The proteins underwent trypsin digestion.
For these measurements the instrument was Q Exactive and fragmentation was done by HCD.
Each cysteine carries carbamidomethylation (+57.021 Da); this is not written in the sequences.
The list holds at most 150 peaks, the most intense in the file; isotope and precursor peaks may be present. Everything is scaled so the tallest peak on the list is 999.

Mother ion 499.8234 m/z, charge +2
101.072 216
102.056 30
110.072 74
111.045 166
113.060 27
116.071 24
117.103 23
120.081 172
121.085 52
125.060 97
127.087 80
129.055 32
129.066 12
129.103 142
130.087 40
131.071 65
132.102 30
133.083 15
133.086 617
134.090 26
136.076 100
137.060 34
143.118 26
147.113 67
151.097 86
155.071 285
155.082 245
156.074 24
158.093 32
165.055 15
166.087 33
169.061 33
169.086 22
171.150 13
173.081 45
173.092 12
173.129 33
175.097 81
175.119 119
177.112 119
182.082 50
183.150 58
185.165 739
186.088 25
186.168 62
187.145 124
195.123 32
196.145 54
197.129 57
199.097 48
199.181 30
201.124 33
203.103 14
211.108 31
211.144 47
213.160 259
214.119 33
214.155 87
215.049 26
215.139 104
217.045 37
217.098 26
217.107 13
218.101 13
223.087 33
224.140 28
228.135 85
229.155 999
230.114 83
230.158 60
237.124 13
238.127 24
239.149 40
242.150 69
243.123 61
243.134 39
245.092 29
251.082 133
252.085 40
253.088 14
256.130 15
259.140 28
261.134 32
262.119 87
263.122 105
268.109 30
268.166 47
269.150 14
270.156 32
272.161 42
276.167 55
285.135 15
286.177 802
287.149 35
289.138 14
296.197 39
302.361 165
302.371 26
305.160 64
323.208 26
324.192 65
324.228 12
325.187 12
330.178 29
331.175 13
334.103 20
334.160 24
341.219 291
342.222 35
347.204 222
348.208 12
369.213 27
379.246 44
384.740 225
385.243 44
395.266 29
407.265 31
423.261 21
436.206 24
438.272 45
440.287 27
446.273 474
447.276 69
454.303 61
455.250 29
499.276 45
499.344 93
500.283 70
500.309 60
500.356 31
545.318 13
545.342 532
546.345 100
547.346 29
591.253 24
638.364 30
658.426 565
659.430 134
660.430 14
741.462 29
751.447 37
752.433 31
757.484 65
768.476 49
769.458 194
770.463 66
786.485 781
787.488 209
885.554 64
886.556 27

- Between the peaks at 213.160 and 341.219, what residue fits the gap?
  The gap equals 128.059 and corresponds to glutamine (Q), which has a residue mass of 128.059.

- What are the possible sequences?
  LVQLVVATR (very strong)

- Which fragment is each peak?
  - 175.12: y1
- 276.17: y2
- 347.20: y3
- 446.27: y4
- 545.34: y5
- 658.43: y6
- 786.49: y7
- 885.55: y8
- 213.16: b2
- 341.22: b3
- 454.30: b4
- 158.09: y1-17
- 259.14: y2-17
- 330.18: y3-17
- 768.48: y7-18
- 769.46: y7-17
- 384.74: y7-18^2
- 323.21: b3-18
- 324.19: b3-17
- 185.17: a2
- 272.16: internal VAT
- 440.29: internal VQLV
- 101.07: immonium Q
- 186.17: a2 M+1
- 342.22: b3 M+1
- 348.21: y3 M+1
- 385.24: y7-18^2 M+1
- 447.28: y4 M+1
- 546.35: y5 M+1
- 547.35: y5 M+2
- 659.43: y6 M+1
- 660.43: y6 M+2
- 770.46: y7-17 M+1
- 787.49: y7 M+1
- 886.56: y8 M+1

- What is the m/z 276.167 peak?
  Ion y2 is the peak at m/z 276.167: the last 2 residues (TR), charge 1+.